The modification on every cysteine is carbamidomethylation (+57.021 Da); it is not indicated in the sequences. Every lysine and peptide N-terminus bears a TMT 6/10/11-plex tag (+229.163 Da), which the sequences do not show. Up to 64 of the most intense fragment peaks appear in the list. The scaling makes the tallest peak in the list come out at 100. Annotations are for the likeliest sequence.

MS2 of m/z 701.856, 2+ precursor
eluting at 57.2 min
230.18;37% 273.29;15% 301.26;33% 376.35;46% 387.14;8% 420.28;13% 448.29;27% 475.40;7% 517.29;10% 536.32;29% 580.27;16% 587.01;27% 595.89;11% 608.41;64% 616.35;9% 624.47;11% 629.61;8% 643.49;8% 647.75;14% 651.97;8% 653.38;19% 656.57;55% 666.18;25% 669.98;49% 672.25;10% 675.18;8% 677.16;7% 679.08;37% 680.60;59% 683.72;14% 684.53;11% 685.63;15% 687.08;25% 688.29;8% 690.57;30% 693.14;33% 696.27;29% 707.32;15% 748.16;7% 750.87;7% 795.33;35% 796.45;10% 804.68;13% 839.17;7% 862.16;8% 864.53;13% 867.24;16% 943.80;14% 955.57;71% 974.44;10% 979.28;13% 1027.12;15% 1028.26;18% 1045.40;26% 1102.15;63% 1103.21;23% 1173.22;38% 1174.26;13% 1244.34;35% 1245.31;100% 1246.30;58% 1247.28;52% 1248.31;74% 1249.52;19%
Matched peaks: 376.35 = y1 +K; 536.32 = y2 +C; 696.27 = y3 +C; 795.33 = y4 +V; 955.57 = y5 +C; 301.26 = b1 +A; 448.29 = b2 +F; 608.41 = b3 +C; 707.32 = b4 +V; 867.24 = b5 +C; 273.29 = a1; 420.28 = a2; 580.27 = a3; 693.14 = precursor-H2O^2+; 796.45 = y4 isotope
Candidates:
1) AFCVCCK: 0.99
Calculated mass: 1401.6973 Da
Share of listed intensity explained: 28%
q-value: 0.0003
Taxon: Homo sapiens
Neutral mass: 1401.697 Da
Order not fixed by the main ion series: none

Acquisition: Species sampled: Homo sapiens. For digestion, trypsin was used. The fragmentation method was CID, and the measurements were made on Orbitrap Fusion. MS2 resolution: low (0.5 m/z tolerance).